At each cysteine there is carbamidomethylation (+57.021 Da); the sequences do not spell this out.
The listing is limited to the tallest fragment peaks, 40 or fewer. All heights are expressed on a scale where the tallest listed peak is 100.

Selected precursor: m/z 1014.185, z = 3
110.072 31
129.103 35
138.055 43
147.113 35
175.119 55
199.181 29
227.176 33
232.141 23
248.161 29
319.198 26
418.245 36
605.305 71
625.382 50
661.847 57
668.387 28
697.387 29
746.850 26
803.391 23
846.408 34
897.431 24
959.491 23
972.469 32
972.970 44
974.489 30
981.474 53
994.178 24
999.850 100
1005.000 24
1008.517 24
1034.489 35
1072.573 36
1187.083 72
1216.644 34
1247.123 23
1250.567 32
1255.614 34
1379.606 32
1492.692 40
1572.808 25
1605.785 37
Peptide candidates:
* [+43.0058]-KFVIHPESNNLIIIETDHNAYTEATK (0.98)
PTMs: carbamylation on the N-terminus | Calculated mass: 3039.5302 Da | Cleavages seen: 14 of 25 | Protein: Splicing factor 3B subunit 3 (SF3B3, Q15393) | Location: 787-812 | Protein's organism: Homo sapiens | Precursor neutral mass: 3039.533 Da | Residues the ladder does not order: K1-V3, P6-N10, T16-D17, N19-E23
Assignments:
- y1, 147.113
- y2, 248.161
- y3, 319.198
- y8, 897.431
- y9, 1034.489
- y11, 1250.567
- y12, 1379.606
- y13, 1492.692
- y13^2, 746.850
- y14, 1605.785
- y14^2, 803.391
- y21^2, 1187.083
- y22^2, 1255.614
- b3, 418.245
- b5, 668.387
- b10^2, 605.305
- b11^2, 661.847
- y1-18, 129.103
- p-17^3, 1008.517
- internal LI-28, 199.181
- internal LI, 227.176
- imm H, 110.072

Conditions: Source organism: Homo sapiens. Experimental condition: material: bladder tissue; method: LC-MS/MS, Q Exactive HF. The digesting enzyme was trypsin. Ions fragmented via HCD.